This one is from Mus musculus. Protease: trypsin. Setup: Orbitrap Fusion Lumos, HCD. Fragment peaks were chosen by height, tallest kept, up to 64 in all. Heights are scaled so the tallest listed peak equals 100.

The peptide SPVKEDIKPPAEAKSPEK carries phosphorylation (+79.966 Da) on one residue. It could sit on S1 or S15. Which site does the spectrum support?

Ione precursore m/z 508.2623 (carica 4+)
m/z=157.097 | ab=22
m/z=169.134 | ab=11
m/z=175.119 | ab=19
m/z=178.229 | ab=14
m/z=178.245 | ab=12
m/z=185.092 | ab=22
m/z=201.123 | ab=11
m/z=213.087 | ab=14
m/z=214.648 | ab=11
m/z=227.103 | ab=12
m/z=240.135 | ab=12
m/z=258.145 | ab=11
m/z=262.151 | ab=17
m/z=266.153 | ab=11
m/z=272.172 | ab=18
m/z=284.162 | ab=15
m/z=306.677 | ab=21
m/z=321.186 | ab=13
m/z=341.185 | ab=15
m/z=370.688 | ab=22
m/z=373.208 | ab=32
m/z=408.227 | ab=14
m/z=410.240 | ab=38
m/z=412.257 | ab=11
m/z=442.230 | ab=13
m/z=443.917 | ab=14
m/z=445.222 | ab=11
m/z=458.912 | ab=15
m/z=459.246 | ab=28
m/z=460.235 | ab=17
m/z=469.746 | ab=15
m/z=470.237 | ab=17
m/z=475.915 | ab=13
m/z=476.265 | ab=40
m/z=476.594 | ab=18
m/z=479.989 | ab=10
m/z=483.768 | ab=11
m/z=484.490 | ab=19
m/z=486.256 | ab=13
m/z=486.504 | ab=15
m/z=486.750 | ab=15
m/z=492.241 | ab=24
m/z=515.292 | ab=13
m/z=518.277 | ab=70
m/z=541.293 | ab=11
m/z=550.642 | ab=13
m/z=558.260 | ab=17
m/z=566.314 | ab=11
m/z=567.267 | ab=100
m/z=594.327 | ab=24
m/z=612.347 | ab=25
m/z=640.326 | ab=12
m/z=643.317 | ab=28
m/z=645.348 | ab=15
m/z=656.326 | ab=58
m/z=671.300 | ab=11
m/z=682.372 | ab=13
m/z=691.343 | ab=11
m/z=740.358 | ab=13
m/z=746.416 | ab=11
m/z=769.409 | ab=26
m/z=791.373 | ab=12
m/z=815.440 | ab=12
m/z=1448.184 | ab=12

Site assignment: S15 (SPVKEDIKPPAEAKS(+79.97)PEK). Modification at S15 explains y10++ at 567.267, b6 at 656.326 and b7 at 769.409; modification at S1 does not.

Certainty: 99%
Peak annotations: a2 = 157.097; b2 = 185.092; y2-H2O = 258.145; b5-H2O++ = 262.151; b3-H2O = 266.153; b3 = 284.162; y6-H3PO4++ = 321.186; y3 = 373.208; b4 = 412.257; y4-H3PO4 = 442.230; y12+++ = 458.912; y9-H3PO4++ = 469.746; parent-H3PO4++++ = 483.768; KEDI internal = 486.256; y17++++ = 486.504; y17++++ iso1 = 486.750; y10-H3PO4++ = 518.277; b5 = 541.293; y10-H2O++ = 558.260; y10++ = 567.267; PPAEAK internal = 594.327; b6 = 656.326; b7 = 769.409